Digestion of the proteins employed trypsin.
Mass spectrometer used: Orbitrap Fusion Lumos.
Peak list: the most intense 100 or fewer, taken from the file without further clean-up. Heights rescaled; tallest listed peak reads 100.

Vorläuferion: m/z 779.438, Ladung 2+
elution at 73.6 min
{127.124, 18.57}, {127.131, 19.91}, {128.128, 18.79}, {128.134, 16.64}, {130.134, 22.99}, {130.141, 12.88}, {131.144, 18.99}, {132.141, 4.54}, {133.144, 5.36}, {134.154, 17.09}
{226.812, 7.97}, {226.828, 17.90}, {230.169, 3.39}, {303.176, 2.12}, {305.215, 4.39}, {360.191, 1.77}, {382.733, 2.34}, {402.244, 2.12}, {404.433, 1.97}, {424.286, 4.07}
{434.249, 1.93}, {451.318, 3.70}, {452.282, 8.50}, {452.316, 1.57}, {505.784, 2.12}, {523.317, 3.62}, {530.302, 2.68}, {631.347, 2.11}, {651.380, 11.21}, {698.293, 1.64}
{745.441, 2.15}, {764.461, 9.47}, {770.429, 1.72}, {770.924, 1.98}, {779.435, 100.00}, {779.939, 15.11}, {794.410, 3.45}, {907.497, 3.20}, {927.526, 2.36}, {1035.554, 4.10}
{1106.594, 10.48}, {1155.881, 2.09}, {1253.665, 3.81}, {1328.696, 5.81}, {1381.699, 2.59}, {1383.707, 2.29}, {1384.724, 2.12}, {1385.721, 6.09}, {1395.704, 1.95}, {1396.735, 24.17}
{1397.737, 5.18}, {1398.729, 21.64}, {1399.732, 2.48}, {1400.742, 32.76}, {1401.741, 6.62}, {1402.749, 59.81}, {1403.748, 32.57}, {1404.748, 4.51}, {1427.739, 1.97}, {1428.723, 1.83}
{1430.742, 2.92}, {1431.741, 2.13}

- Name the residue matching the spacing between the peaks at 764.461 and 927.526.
  For a gap of 163.065, the match is tyrosine (Y), with residue mass 163.063.

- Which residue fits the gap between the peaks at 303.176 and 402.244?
  The difference is 99.068, which corresponds to valine (V), residue mass 99.068.

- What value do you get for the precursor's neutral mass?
  Subtract 1.00728 from the m/z and multiply the result by 2: 1556.861 Da.

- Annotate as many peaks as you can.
  303.176	y3
402.244	y4
530.302	y5
631.347	y6
794.410	y7
907.497	y8
1035.554	y9
1106.594	y10
452.282	b1
523.317	b2
651.380	b3
764.461	b4
927.526	b5
424.286	a1
770.429	prec-18^2+
770.924	prec-17^2+
779.435	prec^2+
305.215	cleaved tag
127.124	reporter
127.131	reporter
128.128	reporter
128.134	reporter
130.134	reporter
130.141	reporter
131.144	reporter
132.141	reporter
133.144	reporter
134.154	reporter
779.939	prec^2+ M+1

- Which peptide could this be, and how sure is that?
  {"(tmtpro)-FAQLYTQVAGR": "99%"}

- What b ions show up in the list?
  b1, b2, b3, b4 and b5.

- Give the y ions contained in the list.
  y3, y4, y5, y6, y7, y8, y9 and y10.

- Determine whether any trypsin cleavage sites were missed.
  No missed sites.

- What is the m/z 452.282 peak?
  The peak at m/z 452.282 is the ion b1, which here means the first residue (F), charge 1+.